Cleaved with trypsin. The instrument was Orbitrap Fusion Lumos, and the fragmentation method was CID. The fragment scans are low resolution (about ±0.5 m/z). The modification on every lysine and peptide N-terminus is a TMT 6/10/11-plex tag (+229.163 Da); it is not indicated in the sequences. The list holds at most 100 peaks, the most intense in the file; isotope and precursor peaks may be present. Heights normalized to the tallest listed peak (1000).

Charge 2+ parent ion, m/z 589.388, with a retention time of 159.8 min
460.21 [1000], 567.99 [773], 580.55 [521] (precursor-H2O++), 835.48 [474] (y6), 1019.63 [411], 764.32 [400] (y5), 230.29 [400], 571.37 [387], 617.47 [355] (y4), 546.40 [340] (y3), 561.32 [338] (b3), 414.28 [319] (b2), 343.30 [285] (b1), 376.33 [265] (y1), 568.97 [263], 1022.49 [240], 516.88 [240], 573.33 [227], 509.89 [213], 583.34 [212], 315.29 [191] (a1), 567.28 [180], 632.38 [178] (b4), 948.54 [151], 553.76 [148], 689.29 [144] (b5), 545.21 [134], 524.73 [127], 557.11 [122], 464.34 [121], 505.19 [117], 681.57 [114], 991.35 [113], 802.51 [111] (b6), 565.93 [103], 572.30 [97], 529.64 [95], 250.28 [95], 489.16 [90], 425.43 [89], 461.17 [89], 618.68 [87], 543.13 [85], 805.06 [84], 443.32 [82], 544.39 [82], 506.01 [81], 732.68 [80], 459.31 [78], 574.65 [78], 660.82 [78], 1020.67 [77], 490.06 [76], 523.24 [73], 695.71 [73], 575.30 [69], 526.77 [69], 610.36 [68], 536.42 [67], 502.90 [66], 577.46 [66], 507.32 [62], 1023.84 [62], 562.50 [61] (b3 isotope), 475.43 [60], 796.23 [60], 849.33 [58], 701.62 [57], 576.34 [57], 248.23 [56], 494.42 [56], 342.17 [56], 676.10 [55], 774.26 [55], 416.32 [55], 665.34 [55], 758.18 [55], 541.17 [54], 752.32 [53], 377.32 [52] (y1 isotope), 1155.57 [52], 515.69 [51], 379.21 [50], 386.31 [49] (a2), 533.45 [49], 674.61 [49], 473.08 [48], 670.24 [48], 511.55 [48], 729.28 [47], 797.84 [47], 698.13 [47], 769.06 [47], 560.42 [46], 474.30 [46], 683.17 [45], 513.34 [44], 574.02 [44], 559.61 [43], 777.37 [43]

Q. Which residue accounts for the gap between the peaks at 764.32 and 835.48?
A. The separation is 71.16, consistent with alanine (A) at residue mass 71.04.

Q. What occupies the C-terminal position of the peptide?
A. The residue is lysine (K).

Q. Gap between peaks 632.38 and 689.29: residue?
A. Gap 56.91: glycine (G), residue mass 57.02.

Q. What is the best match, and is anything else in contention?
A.
  LAFAGLK [95%]

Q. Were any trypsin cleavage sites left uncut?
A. Zero.

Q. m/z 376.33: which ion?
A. m/z 376.33 is due to y1, that is, the last residue (K), charge 1+.